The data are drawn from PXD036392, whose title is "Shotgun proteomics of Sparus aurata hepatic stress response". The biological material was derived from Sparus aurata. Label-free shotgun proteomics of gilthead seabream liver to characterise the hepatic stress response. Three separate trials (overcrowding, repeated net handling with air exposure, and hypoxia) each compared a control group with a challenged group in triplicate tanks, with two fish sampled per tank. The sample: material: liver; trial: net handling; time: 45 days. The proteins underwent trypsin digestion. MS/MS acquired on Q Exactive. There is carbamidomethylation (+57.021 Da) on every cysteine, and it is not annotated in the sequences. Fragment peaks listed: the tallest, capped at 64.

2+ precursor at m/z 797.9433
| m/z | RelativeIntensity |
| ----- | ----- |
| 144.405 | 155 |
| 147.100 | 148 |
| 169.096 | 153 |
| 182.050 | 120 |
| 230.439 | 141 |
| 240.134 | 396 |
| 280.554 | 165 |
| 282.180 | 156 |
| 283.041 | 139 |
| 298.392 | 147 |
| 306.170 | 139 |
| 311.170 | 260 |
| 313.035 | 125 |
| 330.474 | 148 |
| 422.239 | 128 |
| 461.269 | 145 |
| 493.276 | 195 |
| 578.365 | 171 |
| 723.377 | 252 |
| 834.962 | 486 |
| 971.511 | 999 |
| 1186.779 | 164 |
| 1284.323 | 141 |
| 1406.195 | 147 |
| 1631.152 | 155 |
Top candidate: LPAAASLPAQDVQVSK, low
Observed mass: 1593.872 Da
Marked peaks:
- 240.134: int(PAA)
- 282.180: b3
- 311.170: int(PAAA)
- 461.269: y4
- 493.276: b6-H2O
- 971.511: y9